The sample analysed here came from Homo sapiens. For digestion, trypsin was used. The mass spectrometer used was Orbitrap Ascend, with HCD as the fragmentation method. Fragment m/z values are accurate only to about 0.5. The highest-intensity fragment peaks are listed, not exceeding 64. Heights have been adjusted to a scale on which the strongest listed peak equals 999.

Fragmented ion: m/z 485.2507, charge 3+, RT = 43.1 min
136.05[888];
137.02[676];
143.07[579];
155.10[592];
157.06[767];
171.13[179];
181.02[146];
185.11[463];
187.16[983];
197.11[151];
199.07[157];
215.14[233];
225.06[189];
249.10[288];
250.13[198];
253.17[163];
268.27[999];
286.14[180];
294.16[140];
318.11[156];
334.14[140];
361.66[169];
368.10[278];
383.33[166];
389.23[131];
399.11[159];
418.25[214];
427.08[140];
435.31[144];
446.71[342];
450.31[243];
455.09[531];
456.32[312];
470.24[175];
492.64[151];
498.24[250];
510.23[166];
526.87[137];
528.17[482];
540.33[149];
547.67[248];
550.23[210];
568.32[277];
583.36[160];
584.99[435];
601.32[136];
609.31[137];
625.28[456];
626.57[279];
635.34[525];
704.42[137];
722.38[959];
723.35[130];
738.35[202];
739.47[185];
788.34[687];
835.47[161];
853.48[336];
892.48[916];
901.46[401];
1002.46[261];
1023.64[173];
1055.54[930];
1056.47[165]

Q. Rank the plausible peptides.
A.
- SPTLYGISHDDLK[Label:13C(6)15N(2)]	99%

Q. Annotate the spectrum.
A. 136.05 imm(Y); 155.10 y(1); 157.06 a(2); 185.11 b(2); 268.27 y(2); 286.14 b(3); 361.66 y(6)^2; 383.33 y(3); 399.11 b(4); 418.25 y(7)^2; 446.71 y(8)^2; 498.24 y(4); 528.17 y(9)^2; 584.99 y(10)^2; 601.32 b(6)-18; 635.34 y(5); 722.38 y(6); 723.35 y(6) iso1; 835.47 y(7); 892.48 y(8); 1055.54 y(9); 1056.47 y(9) iso1

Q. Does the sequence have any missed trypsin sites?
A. No.

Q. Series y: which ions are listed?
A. y1, y2, y3, y4, y5, y6, y7, y8, y9 and y10.

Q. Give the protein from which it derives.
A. U5 small nuclear ribonucleoprotein 200 kDa helicase (SNRNP200, O75643), residues 932 to 944.